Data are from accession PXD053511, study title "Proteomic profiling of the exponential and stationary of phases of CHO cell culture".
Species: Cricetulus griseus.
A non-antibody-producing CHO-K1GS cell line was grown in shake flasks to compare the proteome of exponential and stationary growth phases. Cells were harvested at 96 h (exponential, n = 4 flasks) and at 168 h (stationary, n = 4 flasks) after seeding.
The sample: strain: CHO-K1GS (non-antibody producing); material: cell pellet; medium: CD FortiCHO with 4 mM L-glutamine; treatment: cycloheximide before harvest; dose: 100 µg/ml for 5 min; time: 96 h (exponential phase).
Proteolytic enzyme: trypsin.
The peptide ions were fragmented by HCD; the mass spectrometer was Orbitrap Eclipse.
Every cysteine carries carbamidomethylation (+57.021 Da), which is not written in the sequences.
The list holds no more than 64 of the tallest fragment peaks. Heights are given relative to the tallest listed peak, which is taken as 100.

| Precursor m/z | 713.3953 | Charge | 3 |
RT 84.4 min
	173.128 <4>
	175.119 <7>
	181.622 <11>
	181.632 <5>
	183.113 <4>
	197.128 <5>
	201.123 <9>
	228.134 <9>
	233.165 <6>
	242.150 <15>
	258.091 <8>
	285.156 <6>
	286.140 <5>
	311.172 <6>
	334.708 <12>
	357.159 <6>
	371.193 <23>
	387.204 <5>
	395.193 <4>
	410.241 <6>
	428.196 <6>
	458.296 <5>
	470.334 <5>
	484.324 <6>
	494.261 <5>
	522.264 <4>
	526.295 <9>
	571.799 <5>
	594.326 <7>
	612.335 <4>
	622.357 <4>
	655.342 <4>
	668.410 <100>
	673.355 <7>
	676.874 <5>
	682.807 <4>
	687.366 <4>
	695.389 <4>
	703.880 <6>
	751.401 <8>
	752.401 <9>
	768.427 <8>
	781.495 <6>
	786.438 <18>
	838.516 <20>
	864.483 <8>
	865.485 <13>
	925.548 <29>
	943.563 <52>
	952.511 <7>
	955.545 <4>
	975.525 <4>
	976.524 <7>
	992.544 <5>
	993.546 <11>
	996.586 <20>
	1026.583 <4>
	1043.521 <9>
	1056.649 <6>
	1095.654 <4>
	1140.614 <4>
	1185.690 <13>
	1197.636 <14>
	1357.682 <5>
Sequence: VTGQSTVLPCVASGLPSPVIR 0.99
Mods: only the fixed ones
Monoisotopic mass: 2137.1565 Da
Precursor error: +3.5 ppm
Backbone bonds with an ion: 11 of 20
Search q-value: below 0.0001
Observed mass: 2137.164 Da
Order not fixed by the main ion series: V1-T2, G3-V7, P9-C10, P16-S17, P18-I20
Peak identities:
	173.128 <4> = a2+
	175.119 <7> = y1+
	181.622 <11> = ?
	181.632 <5> = ?
	183.113 <4> = b2-H2O+
	197.128 <5> = PV internal
	201.123 <9> = b2+
	228.134 <9> = ?
	233.165 <6> = ?
	242.150 <15> = ?
	258.091 <8> = PC internal
	285.156 <6> = ?
	286.140 <5> = ?
	311.172 <6> = ?
	334.708 <12> = y6++
	357.159 <6> = PCV internal
	371.193 <23> = ?
	387.204 <5> = ?
	395.193 <4> = ?
	410.241 <6> = ?
	428.196 <6> = PCVA internal
	458.296 <5> = ?
	470.334 <5> = ?
	484.324 <6> = y4+
	494.261 <5> = ?
	522.264 <4> = ?
	526.295 <9> = ?
	571.799 <5> = ?
	594.326 <7> = ?
	612.335 <4> = ?
	622.357 <4> = ?
	655.342 <4> = b7-H2O+
	668.410 <100> = y6+
	673.355 <7> = b7+
	676.874 <5> = y13++
	682.807 <4> = ?
	687.366 <4> = ?
	695.389 <4> = ?
	703.880 <6> = ?
	751.401 <8> = ?
	752.401 <9> = ?
	768.427 <8> = b8-H2O+
	781.495 <6> = y7+
	786.438 <18> = b8+
	838.516 <20> = y8+
	864.483 <8> = ?
	865.485 <13> = b9-H2O+
	925.548 <29> = y9+
	943.563 <52> = ?
	952.511 <7> = ?
	955.545 <4> = ?
	975.525 <4> = ?
	976.524 <7> = ?
	992.544 <5> = ?
	993.546 <11> = ?
	996.586 <20> = y10+
	1026.583 <4> = ?
	1043.521 <9> = b10+
	1056.649 <6> = ?
	1095.654 <4> = y11+
	1140.614 <4> = ?
	1185.690 <13> = ?
	1197.636 <14> = ?
	1357.682 <5> = b14+
Probable second peptide in the scan: LNGFQLENFTLK (2+, m/z 712.38): 228.134 is b2+, 285.156 is b3+, 622.357 is y5+, 751.401 is y6+, 864.483 is y7+, 992.544 is y8+